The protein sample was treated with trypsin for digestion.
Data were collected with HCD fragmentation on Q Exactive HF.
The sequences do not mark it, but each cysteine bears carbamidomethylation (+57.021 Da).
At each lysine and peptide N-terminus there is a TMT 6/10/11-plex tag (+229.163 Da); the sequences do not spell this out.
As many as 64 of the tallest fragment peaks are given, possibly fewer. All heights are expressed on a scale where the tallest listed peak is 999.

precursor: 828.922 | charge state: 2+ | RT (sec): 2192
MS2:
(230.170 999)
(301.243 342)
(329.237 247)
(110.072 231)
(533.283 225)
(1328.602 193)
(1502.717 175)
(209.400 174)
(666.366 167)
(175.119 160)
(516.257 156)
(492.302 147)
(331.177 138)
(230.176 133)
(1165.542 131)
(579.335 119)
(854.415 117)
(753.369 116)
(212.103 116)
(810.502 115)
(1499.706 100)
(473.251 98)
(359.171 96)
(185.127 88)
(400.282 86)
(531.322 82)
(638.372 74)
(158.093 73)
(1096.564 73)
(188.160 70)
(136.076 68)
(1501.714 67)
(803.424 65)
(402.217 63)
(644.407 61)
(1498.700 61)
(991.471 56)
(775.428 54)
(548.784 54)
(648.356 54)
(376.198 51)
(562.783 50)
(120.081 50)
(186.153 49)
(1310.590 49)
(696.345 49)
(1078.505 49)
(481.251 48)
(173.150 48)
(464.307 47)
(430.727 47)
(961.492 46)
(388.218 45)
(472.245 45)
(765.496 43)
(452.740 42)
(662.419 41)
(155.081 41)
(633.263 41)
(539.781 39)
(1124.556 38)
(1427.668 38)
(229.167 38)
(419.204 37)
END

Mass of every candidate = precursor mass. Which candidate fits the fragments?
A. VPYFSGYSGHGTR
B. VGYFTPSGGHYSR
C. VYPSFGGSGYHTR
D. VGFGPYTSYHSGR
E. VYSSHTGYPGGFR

E
Matched ions (b and y): 3 for A, 3 for B, 5 for C, 3 for D and 19 for E.

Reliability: firm
Interpreted peaks:
imm H: 110.07
imm F: 120.08
imm Y: 136.08
PG internal: 155.08
y1-NH3: 158.09
y1: 175.12
PGG internal: 212.10
cleaved tag: 230.17
a1: 301.24
b1: 329.24
PGGF internal: 359.17
y4-NH3: 419.20
b6++: 452.74
a2: 464.31
b7-H2O++: 472.25
b7++: 481.25
b2: 492.30
y5-NH3: 516.26
y5: 533.28
b8++: 562.78
b3: 579.34
a4: 638.37
b4-H2O: 648.36
b4: 666.37
y6: 696.35
y7: 753.37
a5: 775.43
b5: 803.42
y8: 854.42
b7: 961.49
y9: 991.47
y10: 1078.51
a8: 1096.56
b8: 1124.56
y11: 1165.54
y12-H2O: 1310.59
y12: 1328.60